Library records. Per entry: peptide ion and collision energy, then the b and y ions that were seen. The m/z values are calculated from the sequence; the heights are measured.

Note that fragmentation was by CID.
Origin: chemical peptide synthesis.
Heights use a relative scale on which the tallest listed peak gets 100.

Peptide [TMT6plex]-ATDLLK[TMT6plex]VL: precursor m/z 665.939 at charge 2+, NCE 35
301.2073 10 b1
402.2550 4 b2
515.8391 6 y7++
517.2819 86 b3
550.8576 100 b6++
588.4282 20 y3
600.3918 100 b7++
630.3660 17 b4
701.5123 13 y4
743.4501 16 b5
814.5963 75 y5
929.6233 10 y6
1030.6710 19 y7
1100.7080 1 b6

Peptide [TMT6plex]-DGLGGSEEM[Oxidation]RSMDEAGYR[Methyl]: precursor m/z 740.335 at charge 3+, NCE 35
345.1971 18 b1
352.1979 1 y2
402.2186 5 b2
409.2194 3 y3
480.2565 30 y4
515.3027 11 b3
549.7535 4 y9++
572.3242 7 b4
609.2991 100 y5
623.2712 34 y10++
629.3456 6 b5
639.3033 8 b10++
687.7925 28 y11++
716.3776 16 b6
724.3260 17 y6
748.3395 2 b12++
752.3138 1 y12++
795.8298 3 y13++
805.8530 74 b13++
824.3405 6 y14++
845.4202 30 b7
852.8513 6 y15++
855.3665 8 y7
870.3743 27 b14++
905.8929 39 b15++
909.3932 2 y16++
934.4036 19 b16++
937.9040 28 y17++
942.3986 20 y8
974.4628 58 b8
1015.9353 26 b17++
1121.4982 2 b9

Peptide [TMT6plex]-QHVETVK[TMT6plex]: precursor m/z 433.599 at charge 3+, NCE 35
238.1757 3 y2++
248.1475 23 b2++
288.6996 1 y3++
297.6817 39 b3++
353.2209 2 y4++
358.2288 6 b1
362.2030 100 b4++
376.2757 60 y1
402.7551 16 y5++
412.7268 58 b5++
462.2610 5 b6++
471.2845 2 y6++
475.3441 29 y2
495.2877 75 b2
576.3918 65 y3
594.3561 13 b3
705.4344 44 y4
723.3987 3 b4
804.5028 2 y5

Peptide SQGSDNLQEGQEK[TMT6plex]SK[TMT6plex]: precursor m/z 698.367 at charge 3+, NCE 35
216.0979 4 b2
273.1194 2 b3
360.1514 1 b4
376.2757 5 y1
410.7865 15 y3++
463.3078 13 y2
475.1783 21 b5
539.3370 8 y5++
567.8478 57 y6++
589.2213 3 b6
632.3691 30 y7++
752.9404 14 y9++
809.9619 25 y10++
815.8972 4 b13++
830.3639 3 b8
859.4131 1 b14++
867.4753 19 y11++
910.9913 16 y12++
939.5021 100 y13++
959.4065 3 b9
1144.4866 1 b11

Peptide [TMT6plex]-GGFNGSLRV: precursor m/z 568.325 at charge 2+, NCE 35
274.1874 2 y2
287.1917 6 b1
344.2131 7 b2
387.2714 5 y3
474.3035 7 y4
491.2816 14 b3
509.7852 100 b8++
531.3250 13 y5
605.3245 18 b4
645.3679 5 y6
662.3459 16 b5
749.3780 49 b6
792.4363 5 y7
849.4577 9 y8
862.4620 33 b7

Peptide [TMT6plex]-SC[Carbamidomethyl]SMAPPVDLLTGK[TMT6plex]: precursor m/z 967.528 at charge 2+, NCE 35
317.2022 2 b1
376.2757 17 y1
433.2972 9 y2
477.2329 5 b2
487.8078 2 y7++
534.3448 13 y3
536.3342 4 y8++
564.2649 12 b3
584.8606 3 y9++
620.3792 1 y10++
647.4290 7 y4
685.8994 2 y11++
695.3054 46 b4
760.5130 38 y5
766.3425 89 b5
863.3953 5 b6
875.5400 11 y6
960.4481 1 b7
974.6083 2 y7
1059.5165 7 b8
1071.6611 11 y8
1168.7139 100 y9
1174.5435 24 b9
1239.7510 18 y10
1287.6274 4 b10
1370.7915 4 y11
1400.7115 7 b11
1457.8235 6 y12
1501.7592 5 b12
1558.7806 4 b13
1617.8541 2 y13